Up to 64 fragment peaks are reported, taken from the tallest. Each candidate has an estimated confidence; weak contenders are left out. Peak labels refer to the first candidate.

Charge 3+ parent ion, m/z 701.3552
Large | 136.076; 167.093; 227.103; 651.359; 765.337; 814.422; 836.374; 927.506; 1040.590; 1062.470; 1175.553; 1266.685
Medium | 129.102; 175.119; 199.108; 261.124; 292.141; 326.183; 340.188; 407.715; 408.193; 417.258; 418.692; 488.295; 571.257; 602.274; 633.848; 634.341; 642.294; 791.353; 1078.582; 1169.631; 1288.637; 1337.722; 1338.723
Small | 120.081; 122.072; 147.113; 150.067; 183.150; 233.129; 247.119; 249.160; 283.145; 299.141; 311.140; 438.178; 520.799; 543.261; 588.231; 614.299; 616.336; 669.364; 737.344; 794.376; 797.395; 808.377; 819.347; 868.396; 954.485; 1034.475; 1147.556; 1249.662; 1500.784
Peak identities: -
Best match: unknown
Measured neutral mass: 2101.044 Da

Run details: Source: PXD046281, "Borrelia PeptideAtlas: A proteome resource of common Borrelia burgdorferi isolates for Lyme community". The sample was taken from Borreliella burgdorferi. The sample: run type: fraction series; strain: B31-5A4; extract: total proteome, high pH reversed-phase fractionation; fraction: fraction 2.